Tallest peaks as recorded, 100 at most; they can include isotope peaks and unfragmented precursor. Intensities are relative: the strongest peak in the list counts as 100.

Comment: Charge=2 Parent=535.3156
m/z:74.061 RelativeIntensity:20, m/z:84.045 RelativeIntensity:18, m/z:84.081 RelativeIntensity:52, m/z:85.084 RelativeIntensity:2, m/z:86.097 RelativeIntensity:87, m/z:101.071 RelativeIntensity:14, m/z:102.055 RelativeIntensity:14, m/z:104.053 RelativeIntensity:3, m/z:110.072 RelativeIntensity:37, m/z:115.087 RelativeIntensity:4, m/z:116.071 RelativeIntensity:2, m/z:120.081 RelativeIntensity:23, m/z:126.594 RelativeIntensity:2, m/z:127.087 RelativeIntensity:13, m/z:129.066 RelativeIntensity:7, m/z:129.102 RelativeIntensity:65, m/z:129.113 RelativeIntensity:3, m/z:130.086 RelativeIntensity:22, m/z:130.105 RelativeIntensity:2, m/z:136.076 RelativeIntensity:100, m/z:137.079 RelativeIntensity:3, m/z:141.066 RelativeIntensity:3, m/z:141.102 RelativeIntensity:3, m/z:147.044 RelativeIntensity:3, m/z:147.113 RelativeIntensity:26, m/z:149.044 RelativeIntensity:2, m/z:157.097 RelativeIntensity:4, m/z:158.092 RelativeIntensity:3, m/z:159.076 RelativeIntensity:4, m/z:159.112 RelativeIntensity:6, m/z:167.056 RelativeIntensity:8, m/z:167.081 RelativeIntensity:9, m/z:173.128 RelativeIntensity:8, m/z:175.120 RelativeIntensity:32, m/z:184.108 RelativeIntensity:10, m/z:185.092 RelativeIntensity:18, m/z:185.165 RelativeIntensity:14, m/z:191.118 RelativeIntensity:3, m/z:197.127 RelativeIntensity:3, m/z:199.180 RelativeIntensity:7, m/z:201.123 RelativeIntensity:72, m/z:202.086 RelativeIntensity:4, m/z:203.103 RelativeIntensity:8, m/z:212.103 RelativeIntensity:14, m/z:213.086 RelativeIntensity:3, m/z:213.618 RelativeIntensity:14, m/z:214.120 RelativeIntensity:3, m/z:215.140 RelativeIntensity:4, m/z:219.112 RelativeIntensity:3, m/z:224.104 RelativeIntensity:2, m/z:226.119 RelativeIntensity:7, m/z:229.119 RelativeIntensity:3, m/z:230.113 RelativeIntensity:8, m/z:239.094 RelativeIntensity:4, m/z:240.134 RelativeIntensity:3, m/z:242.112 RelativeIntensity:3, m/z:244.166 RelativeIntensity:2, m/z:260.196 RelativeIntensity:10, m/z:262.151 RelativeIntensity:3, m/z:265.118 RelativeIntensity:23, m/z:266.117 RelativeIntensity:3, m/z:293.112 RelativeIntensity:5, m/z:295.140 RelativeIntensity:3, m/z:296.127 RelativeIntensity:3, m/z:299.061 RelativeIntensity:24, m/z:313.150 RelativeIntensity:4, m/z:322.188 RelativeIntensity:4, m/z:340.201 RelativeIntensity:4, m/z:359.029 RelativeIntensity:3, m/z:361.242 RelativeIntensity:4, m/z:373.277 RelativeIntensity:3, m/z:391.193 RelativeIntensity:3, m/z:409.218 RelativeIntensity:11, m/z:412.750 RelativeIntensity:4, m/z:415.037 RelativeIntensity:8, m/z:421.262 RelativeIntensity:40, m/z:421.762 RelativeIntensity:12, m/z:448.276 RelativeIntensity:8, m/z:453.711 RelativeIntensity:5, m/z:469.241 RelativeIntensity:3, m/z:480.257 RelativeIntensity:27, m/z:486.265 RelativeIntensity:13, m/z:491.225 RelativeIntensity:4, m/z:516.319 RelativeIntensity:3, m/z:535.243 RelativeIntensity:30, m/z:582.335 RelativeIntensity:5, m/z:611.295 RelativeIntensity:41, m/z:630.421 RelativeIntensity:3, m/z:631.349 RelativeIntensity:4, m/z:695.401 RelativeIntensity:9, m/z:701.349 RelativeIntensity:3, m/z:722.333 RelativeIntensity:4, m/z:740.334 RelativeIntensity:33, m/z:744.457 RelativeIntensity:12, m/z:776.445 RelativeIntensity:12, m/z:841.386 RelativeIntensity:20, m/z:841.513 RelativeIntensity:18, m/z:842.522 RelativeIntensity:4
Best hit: DIPNKELLK, 95%
Molecular formula: C48H84N12O15; Monoisotopic mass: 1068.6179 Da; Mass error: -1.2 ppm; Bonds covered: 6 of 8; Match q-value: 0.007; Residues the ladder does not order: D1-I2, K5-E6
Ion assignments: 86.097 imm L/I | 201.123 a2 | 129.102 y1-H2O | 84.081 imm K-NH3 | 421.262 y7^2 | 147.113 y1 | 130.086 y1-NH3 | 841.513 y7 | 84.045 imm E-H2O | 102.055 imm E | 744.457 y6 | 421.762 y7^2+i | 260.196 y2 | 412.750 y7-NH3^2 | 842.522 y7+i | 229.119 b2 | 630.421 y5 | 469.241 internal PNKE | 373.277 y3 | 130.105 y1-H2O+i | 85.084 imm K-NH3+i

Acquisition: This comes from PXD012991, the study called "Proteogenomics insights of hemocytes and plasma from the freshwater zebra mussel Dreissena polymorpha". Biological source: Dreissena polymorpha. Protease: trypsin. Mass spectrometer used: Q Exactive.